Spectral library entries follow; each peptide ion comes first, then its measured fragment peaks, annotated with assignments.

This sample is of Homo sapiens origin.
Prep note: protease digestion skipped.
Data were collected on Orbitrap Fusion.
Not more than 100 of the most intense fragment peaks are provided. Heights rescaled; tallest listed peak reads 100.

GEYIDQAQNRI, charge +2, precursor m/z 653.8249
picco 110.071: 2 / picco 134.242: 1 / picco 136.076: 62 Imm-Y / picco 141.066: 3 / picco 147.113: 1 / picco 150.802: 1 / picco 159.077: 6 a2 / picco 169.335: 1 /
picco 173.440: 12 / picco 175.473: 1 / picco 177.251: 1 / picco 182.240: 1 / picco 187.072: 11 b2 / picco 211.395: 1 / picco 244.093: 2 int DQ / picco 249.160: 12 /
picco 288.203: 2 y2 / picco 306.864: 2 / picco 308.835: 2 / picco 315.129: 2 int DQA / picco 315.602: 2 / picco 315.672: 2 / picco 315.695: 2 / picco 315.715: 2 /
picco 338.206: 18 / picco 350.135: 14 b3 / picco 402.245: 5 y3 / picco 420.247: 2 / picco 420.324: 2 / picco 420.350: 2 / picco 442.157: 2 / picco 488.260: 2 /
picco 513.283: 2 y4-NH3 / picco 530.305: 11 y4 / picco 541.275: 3 / picco 564.665: 2 / picco 601.343: 25 y5 / picco 609.886: 2 / picco 616.317: 8 / picco 626.363: 23 /
picco 712.374: 9 y6-NH3 / picco 729.403: 33 y6 / picco 731.343: 8 / picco 796.443: 2 / picco 827.405: 9 y7-NH3 / picco 841.350: 3 / picco 844.428: 100 y7 / picco 855.615: 2 /
picco 876.861: 4 / picco 876.967: 3 / picco 877.048: 2 / picco 880.662: 2 / picco 940.171: 3 / picco 957.513: 32 y8 / picco 1041.550: 3 / picco 1051.300: 3 /
picco 1062.486: 7 / picco 1120.576: 8 y9 / picco 1121.579: 9 y9 13C
Estimated probability: 99%

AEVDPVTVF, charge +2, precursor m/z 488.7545
picco 102.055: 8 Imm-E / picco 103.054: 2 / picco 116.071: 3 / picco 120.081: 100 Imm-F / picco 129.102: 14 / picco 149.060: 3 / picco 155.082: 8 / picco 155.118: 2 /
picco 159.113: 34 / picco 166.087: 82 y1 / picco 169.134: 31 / picco 171.113: 3 / picco 173.092: 34 a2 / picco 173.129: 25 / picco 173.440: 3 / picco 183.113: 7 /
picco 185.092: 4 / picco 187.108: 14 / picco 187.145: 4 / picco 197.129: 25 / picco 201.088: 50 b2 / picco 201.124: 16 / picco 211.108: 3 / picco 213.087: 7 /
picco 215.103: 5 / picco 215.140: 9 / picco 227.139: 1 / picco 228.171: 6 / picco 229.119: 3 / picco 234.145: 6 / picco 254.150: 8 / picco 255.134: 4 /
picco 261.090: 3 / picco 265.155: 12 y2 / picco 270.109: 1 / picco 272.161: 4 a3 / picco 280.166: 78 int PVT-H2O / picco 284.161: 2 / picco 294.145: 4 / picco 298.140: 3 /
picco 298.176: 30 int PVT / picco 300.156: 9 b3 / picco 302.136: 4 / picco 310.213: 5 / picco 312.156: 20 int VDP / picco 326.135: 6 int EVD-H2O / picco 344.145: 5 int EVD / picco 344.229: 1 /
picco 351.205: 5 / picco 351.239: 4 / picco 362.240: 8 / picco 366.204: 2 y3 / picco 369.177: 4 / picco 369.214: 4 / picco 369.249: 3 / picco 377.183: 4 /
picco 379.235: 9 / picco 383.194: 6 / picco 383.229: 3 / picco 395.193: 29 / picco 397.173: 7 b4-H2O / picco 397.210: 3 / picco 397.245: 3 int PVTV / picco 401.204: 4 /
picco 411.223: 2 int VDPV / picco 413.168: 4 / picco 413.204: 8 int DPVT / picco 415.183: 23 b4 / picco 418.994: 1 / picco 423.189: 3 / picco 425.439: 2 / picco 461.308: 4 /
picco 462.313: 7 / picco 466.231: 2 / picco 468.283: 2 / picco 469.230: 4 / picco 480.245: 1 prec-NH3^2+ / picco 494.262: 12 / picco 498.221: 2 / picco 498.256: 4 /
picco 512.236: 21 b5 / picco 512.273: 3 / picco 516.229: 3 / picco 544.314: 1 y5-H2O / picco 574.392: 3 / picco 575.396: 7 / picco 583.309: 4 a6 / picco 595.273: 4 /
picco 597.329: 2 / picco 611.301: 11 b6 / picco 613.284: 7 / picco 623.303: 2 / picco 675.441: 5 / picco 676.445: 20 / picco 694.341: 12 b7-H2O / picco 712.351: 10 b7 /
picco 788.523: 3 / picco 789.529: 17 / picco 793.408: 2 b8-H2O / picco 1059.667: 2
Estimated probability: 99%

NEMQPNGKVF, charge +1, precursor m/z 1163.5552
picco 141.565: 2 / picco 162.259: 2 / picco 167.082: 3 / picco 171.421: 2 / picco 173.440: 31 / picco 179.100: 2 / picco 184.109: 3 / picco 186.124: 18 /
picco 186.721: 2 / picco 195.076: 4 / picco 200.732: 2 / picco 208.109: 3 / picco 209.092: 2 / picco 212.104: 41 / picco 216.098: 16 a2 / picco 226.083: 7 /
picco 243.081: 3 / picco 244.093: 66 b2 / picco 251.115: 4 / picco 260.107: 16 / picco 265.130: 10 / picco 267.182: 5 / picco 269.125: 25 int PNG / picco 283.141: 20 /
picco 285.192: 5 int GKV / picco 286.151: 10 / picco 300.167: 10 int NGK / picco 310.152: 14 / picco 316.555: 4 / picco 316.588: 5 / picco 316.610: 4 / picco 316.650: 3 /
picco 323.136: 9 / picco 340.097: 4 / picco 347.139: 3 a3 / picco 357.124: 9 / picco 364.198: 3 / picco 371.139: 3 / picco 375.134: 54 b3 / picco 379.209: 40 /
picco 380.161: 5 / picco 380.193: 78 / picco 382.209: 3 / picco 392.160: 13 / picco 393.250: 11 y3 / picco 397.220: 100 int PNGK / picco 399.134: 4 / picco 399.236: 8 int NGKV /
picco 421.502: 5 / picco 450.272: 12 y4 / picco 460.268: 4 / picco 461.253: 10 / picco 468.293: 15 / picco 478.278: 58 / picco 479.261: 23 / picco 490.241: 5 /
picco 491.226: 17 / picco 496.289: 84 int PNGKV / picco 503.193: 14 b4 / picco 507.269: 10 / picco 508.253: 5 / picco 525.279: 4 / picco 564.315: 3 y5 / picco 568.289: 5 /
picco 589.313: 6 / picco 600.242: 3 b5 / picco 600.597: 3 / picco 607.322: 16 / picco 624.341: 5 / picco 643.358: 14 / picco 644.341: 14 y6-NH3 / picco 661.369: 99 y6 /
picco 771.414: 15 / picco 772.401: 12 y7-NH3 / picco 879.333: 6 / picco 879.448: 6 / picco 879.546: 5 / picco 963.435: 6 / picco 980.461: 14 b9-H2O / picco 981.448: 13 b9-NH3 /
picco 998.470: 24 b9 / picco 1146.525: 7 prec-NH3
Estimated probability: 99%

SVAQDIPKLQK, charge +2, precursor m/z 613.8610
picco 101.070: 13 Imm-Q / picco 103.741: 2 / picco 109.597: 2 / picco 109.869: 1 / picco 110.072: 3 / picco 111.605: 2 / picco 114.041: 1 / picco 114.092: 2 /
picco 119.909: 2 / picco 122.823: 2 / picco 129.103: 50 y1-H2O / picco 130.087: 4 y1-NH3 / picco 130.568: 2 / picco 132.963: 2 / picco 133.631: 2 / picco 134.650: 3 /
picco 136.076: 61 / picco 147.113: 5 y1 / picco 157.098: 2 / picco 159.113: 100 a2 / picco 162.514: 2 / picco 164.842: 3 / picco 173.440: 23 / picco 183.077: 5 /
picco 186.125: 3 / picco 187.108: 44 b2 / picco 193.478: 3 / picco 195.052: 3 / picco 200.104: 13 int AQ / picco 226.155: 34 int PK / picco 242.151: 9 int LQ / picco 244.094: 11 int QD /
picco 258.146: 16 b3 / picco 266.782: 4 / picco 270.183: 4 / picco 275.173: 10 y2 / picco 278.115: 5 / picco 283.141: 5 / picco 298.105: 5 / picco 315.131: 46 int AQD /
picco 316.548: 5 / picco 316.575: 5 / picco 316.597: 5 / picco 316.617: 3 / picco 329.148: 3 / picco 339.241: 11 int IPK / picco 388.259: 21 y3 / picco 421.477: 4 /
picco 421.511: 3 / picco 450.273: 4 / picco 467.300: 21 int PKLQ / picco 476.287: 5 y8-H2O^2+ / picco 477.279: 6 / picco 548.282: 4 / picco 586.329: 5 / picco 595.395: 5 /
picco 597.383: 5 / picco 604.251: 6 / picco 703.318: 15 / picco 726.492: 24 y6 / picco 767.452: 6 / picco 793.425: 7 / picco 837.615: 5 / picco 841.515: 48 y7 /
picco 879.327: 6 / picco 879.434: 7 / picco 899.449: 5 / picco 907.465: 4 / picco 933.276: 5 / picco 941.703: 5 / picco 952.550: 14 b9 / picco 969.584: 11 y8 /
picco 1040.610: 48 y9 / picco 1192.422: 6
Estimated probability: 99%

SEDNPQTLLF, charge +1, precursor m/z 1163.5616
picco 167.082: 6 / picco 173.443: 30 / picco 187.144: 4 / picco 189.087: 5 a2 / picco 194.093: 3 / picco 198.124: 10 / picco 212.103: 11 / picco 215.139: 5 /
picco 217.083: 18 b2 / picco 226.119: 100 / picco 230.078: 5 / picco 230.115: 6 / picco 243.146: 4 / picco 278.114: 7 / picco 283.141: 5 / picco 292.130: 11 /
picco 299.174: 4 / picco 306.110: 4 / picco 309.156: 100 int PQT-H2O / picco 310.104: 4 / picco 310.141: 5 / picco 316.467: 4 / picco 316.489: 3 / picco 327.167: 76 int PQT /
picco 332.110: 13 b3 / picco 340.162: 9 int NPQ / picco 359.121: 6 int EDN / picco 389.146: 3 / picco 394.247: 10 / picco 396.189: 5 / picco 396.225: 10 / picco 401.131: 16 /
picco 411.114: 4 / picco 412.256: 14 / picco 421.312: 4 / picco 421.351: 5 / picco 422.241: 33 / picco 423.198: 5 / picco 423.227: 4 / picco 424.184: 9 /
picco 428.142: 12 / picco 429.126: 13 / picco 438.164: 5 / picco 440.251: 42 int PQTL / picco 441.210: 3 int NPQT / picco 446.153: 35 b4 / picco 455.188: 4 int DNPQ / picco 479.240: 3 /
picco 491.262: 4 / picco 496.206: 4 / picco 498.184: 5 / picco 508.168: 5 / picco 509.272: 4 / picco 510.225: 3 / picco 514.215: 6 / picco 519.257: 5 /
picco 521.200: 4 / picco 525.193: 10 b5-H2O / picco 525.340: 12 / picco 526.180: 17 b5-NH3 / picco 535.327: 5 / picco 538.225: 9 / picco 543.205: 22 b5 / picco 553.335: 15 int PQTLL /
picco 556.239: 4 / picco 557.223: 4 / picco 559.238: 6 / picco 560.228: 4 / picco 625.250: 4 / picco 634.278: 4 / picco 636.228: 9 / picco 642.272: 6 /
picco 649.261: 5 / picco 650.240: 4 / picco 651.310: 6 / picco 654.238: 21 b6-NH3 / picco 671.263: 9 b6 / picco 683.379: 4 / picco 700.402: 7 y6-H2O / picco 718.415: 12 y6 /
picco 719.264: 13 / picco 720.246: 10 / picco 736.291: 11 / picco 737.274: 32 / picco 754.302: 19 b7-H2O / picco 755.287: 21 b7-NH3 / picco 772.313: 15 b7 / picco 805.339: 4 /
picco 822.362: 6 / picco 823.351: 5 / picco 832.347: 5 / picco 840.371: 7 / picco 849.379: 11 / picco 850.362: 19 / picco 867.385: 24 b8-H2O / picco 868.369: 4 b8-NH3 /
picco 879.005: 4 / picco 879.107: 5 / picco 885.395: 17 b8 / picco 963.453: 4
Estimated probability: 99%

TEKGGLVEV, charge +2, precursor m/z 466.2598
picco 101.071: 1 / picco 102.055: 19 Imm-E / picco 110.072: 2 / picco 118.087: 34 y1 / picco 120.081: 2 / picco 129.102: 30 / picco 132.102: 2 / picco 140.070: 2 /
picco 159.113: 3 / picco 173.093: 7 / picco 173.440: 11 / picco 173.450: 2 / picco 183.113: 43 / picco 183.149: 2 / picco 191.502: 2 / picco 195.114: 3 /
picco 197.166: 3 / picco 201.088: 3 / picco 201.124: 7 / picco 203.103: 12 a2 / picco 211.109: 3 / picco 228.135: 9 int GGL / picco 229.119: 62 y2-H2O / picco 231.099: 6 b2 /
picco 235.112: 4 / picco 240.135: 2 / picco 247.129: 2 y2 / picco 258.145: 2 / picco 268.096: 3 / picco 271.184: 8 / picco 275.604: 2 / picco 277.100: 14 /
picco 279.667: 4 / picco 282.093: 2 / picco 298.109: 2 / picco 299.210: 5 / picco 303.615: 2 / picco 306.691: 8 / picco 311.631: 2 / picco 315.407: 2 /
picco 316.143: 3 / picco 316.171: 3 / picco 316.194: 3 / picco 316.214: 3 / picco 317.612: 3 / picco 324.638: 3 / picco 327.204: 4 int GGLV / picco 328.235: 4 /
picco 329.202: 9 / picco 332.616: 3 / picco 341.623: 3 / picco 344.718: 9 / picco 345.134: 2 / picco 349.613: 2 / picco 354.140: 4 / picco 354.180: 4 /
picco 355.128: 7 / picco 356.230: 24 int KGGL / picco 358.618: 2 / picco 368.137: 12 / picco 392.727: 4 / picco 398.165: 3 / picco 400.136: 2 / picco 400.634: 3 /
picco 409.141: 12 / picco 411.671: 3 / picco 416.217: 2 b4 / picco 420.900: 3 / picco 420.943: 3 / picco 420.976: 2 / picco 424.678: 3 / picco 427.306: 11 /
picco 436.187: 3 / picco 437.288: 4 / picco 439.268: 3 / picco 440.250: 2 / picco 455.299: 30 / picco 473.237: 6 b5 / picco 479.159: 3 / picco 485.278: 4 /
picco 509.169: 7 / picco 521.203: 3 / picco 527.285: 6 / picco 550.303: 3 / picco 558.327: 15 a6 / picco 566.335: 4 / picco 568.313: 3 b6-H2O / picco 584.343: 9 /
picco 586.322: 43 b6 / picco 652.226: 39 / picco 657.397: 14 a7 / picco 666.277: 24 / picco 667.384: 4 b7-H2O / picco 679.241: 15 / picco 685.389: 22 b7 / picco 691.277: 7 /
picco 753.274: 100 / picco 866.358: 53 / picco 878.128: 6 / picco 878.248: 5
Estimated probability: 99%